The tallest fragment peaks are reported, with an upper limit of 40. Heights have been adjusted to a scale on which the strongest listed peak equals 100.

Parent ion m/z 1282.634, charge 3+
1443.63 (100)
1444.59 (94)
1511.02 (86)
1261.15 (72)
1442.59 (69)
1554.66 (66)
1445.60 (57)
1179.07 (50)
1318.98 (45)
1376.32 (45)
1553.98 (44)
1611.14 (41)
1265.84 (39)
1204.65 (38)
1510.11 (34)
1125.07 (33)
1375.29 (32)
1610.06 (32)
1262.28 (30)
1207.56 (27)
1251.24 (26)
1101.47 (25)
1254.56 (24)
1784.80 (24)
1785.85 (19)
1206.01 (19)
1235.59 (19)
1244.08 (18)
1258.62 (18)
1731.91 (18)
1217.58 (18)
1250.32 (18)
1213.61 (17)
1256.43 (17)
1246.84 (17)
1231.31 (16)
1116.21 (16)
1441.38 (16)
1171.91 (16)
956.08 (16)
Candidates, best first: {"MFMSELSGNVIDIC[+57.0215]PVGALTSKPYAFTARPWETR selected as M+1": 0.70, "MFMSELSGN[+0.9840]VIDIC[+57.0215]PVGALTSKPYAFTARPWETR": 0.15}
Deamidation and a 13C precursor both add about 1 Da.
Neutral mass: 3844.880 Da (M+1 peak)
Peak annotations, assuming the first:
1443.63 (100) ?
1444.59 (94) ?
1511.02 (86) ?
1261.15 (72) y22^2
1442.59 (69) ?
1554.66 (66) ?
1445.60 (57) ?
1179.07 (50) ?
1318.98 (45) y23^2
1376.32 (45) ?
1553.98 (44) y28^2
1611.14 (41) ?
1265.84 (39) ?
1204.65 (38) y21^2
1510.11 (34) y27^2
1125.07 (33) y20^2
1375.29 (32) y24^2
1610.06 (32) ?
1262.28 (30) ?
1207.56 (27) ?
1251.24 (26) ?
1101.47 (25) ?
1254.56 (24) ?
1784.80 (24) ?
1785.85 (19) ?
1206.01 (19) ?
1235.59 (19) ?
1244.08 (18) ?
1258.62 (18) ?
1731.91 (18) ?
1217.58 (18) y10-NH3
1250.32 (18) ?
1213.61 (17) ?
1256.43 (17) ?
1246.84 (17) ?
1231.31 (16) ?
1116.21 (16) ?
1441.38 (16) ?
1171.91 (16) ?
956.08 (16) ?

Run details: The proteins were cleaved with trypsin. The technique used to fragment the peptides was CID. The fragment scans are low resolution (about ±0.5 m/z).